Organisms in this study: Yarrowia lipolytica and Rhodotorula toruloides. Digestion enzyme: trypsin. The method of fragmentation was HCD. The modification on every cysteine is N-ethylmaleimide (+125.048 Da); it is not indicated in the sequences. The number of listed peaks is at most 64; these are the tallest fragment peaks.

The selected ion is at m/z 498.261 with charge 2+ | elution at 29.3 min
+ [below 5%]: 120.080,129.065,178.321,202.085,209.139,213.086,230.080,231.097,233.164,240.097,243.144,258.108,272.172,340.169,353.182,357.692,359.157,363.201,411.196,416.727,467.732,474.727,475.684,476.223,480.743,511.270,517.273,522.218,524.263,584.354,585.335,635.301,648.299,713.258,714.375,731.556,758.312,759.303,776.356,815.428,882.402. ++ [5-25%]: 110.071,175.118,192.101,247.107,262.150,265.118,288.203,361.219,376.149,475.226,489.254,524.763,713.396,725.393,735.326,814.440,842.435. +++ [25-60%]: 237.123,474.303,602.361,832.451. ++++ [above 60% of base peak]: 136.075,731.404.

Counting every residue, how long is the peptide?
The peptide has 8 residues.

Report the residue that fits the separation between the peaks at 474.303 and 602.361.
The two peaks differ by 128.058; this matches glutamine (Q), residue mass 128.059.

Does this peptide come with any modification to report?
Yes. Mods: deamidation on Q3.

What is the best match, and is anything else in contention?
YTQ[Deamidated]QLVSR
Confidence: very strong
Other contenders: none

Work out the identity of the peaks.
136.075,Y immonium
175.118,y1
213.086,int TQ[Deamidated]-H2O
231.097,int TQ[Deamidated]
237.123,a2
247.107,b2-H2O
258.108,int Q[Deamidated]Q
262.150,y2
265.118,b2
357.692,y6-NH3 2+
359.157,int TQ[Deamidated]Q
361.219,y3
376.149,b3-H2O
416.727,y7 2+
474.303,y4
489.254,prec-H2O 2+
522.218,b4
584.354,y5-H2O
585.335,y5-NH3
602.361,y5
635.301,b5
713.396,y6-H2O
714.375,y6-NH3
731.404,y6
814.440,y7-H2O
815.428,y7-NH3
832.451,y7

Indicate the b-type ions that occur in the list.
b2, b4 and b5.